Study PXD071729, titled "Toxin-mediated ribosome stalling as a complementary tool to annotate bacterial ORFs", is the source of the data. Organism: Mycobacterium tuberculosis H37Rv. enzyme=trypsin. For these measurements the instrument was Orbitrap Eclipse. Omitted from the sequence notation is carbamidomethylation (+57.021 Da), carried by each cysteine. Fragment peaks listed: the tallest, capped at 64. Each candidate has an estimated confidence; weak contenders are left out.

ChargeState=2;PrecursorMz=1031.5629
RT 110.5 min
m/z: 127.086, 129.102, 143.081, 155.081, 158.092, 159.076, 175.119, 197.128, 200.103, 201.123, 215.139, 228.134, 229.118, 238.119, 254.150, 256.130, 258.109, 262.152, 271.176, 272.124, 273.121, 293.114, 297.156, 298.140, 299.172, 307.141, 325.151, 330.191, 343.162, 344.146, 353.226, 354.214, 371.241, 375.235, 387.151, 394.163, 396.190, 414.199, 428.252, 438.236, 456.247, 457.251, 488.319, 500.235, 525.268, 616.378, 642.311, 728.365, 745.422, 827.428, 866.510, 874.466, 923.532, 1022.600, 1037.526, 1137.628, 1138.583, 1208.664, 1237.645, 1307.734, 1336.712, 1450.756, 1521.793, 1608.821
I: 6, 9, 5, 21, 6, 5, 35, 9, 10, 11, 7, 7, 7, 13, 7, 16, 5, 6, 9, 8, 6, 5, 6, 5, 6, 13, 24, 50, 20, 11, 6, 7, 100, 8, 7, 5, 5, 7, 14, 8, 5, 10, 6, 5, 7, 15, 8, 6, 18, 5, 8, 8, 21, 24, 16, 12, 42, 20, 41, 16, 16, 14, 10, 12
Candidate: AAGVDLDIVADVGPVIADPVR
Estimated confidence: 99%
Calculated mass: 2061.1106 Da; Explained intensity: 41%; Organism: Mycobacterium tuberculosis; Observed mass: 2061.111 Da; Residues whose order the peaks leave open: L6-D7, P14-D18, P19-V20
Marked peaks: 143.081 -> b2, 158.092 -> y1-17, 175.119 -> y1, 200.103 -> b3, 228.134 -> int AGV, 254.150 -> int VGP, 271.176 -> a4, 272.124 -> int GVD, 299.172 -> b4, 343.162 -> int AGVD, 344.146 -> int DLD, 354.214 -> y3-17, 371.241 -> y3, 396.190 -> b5-18, 414.199 -> b5, 642.311 -> b7, 866.510 -> y8, 923.532 -> y9, 1022.600 -> y10, 1137.628 -> y11, 1208.664 -> y12, 1307.734 -> y13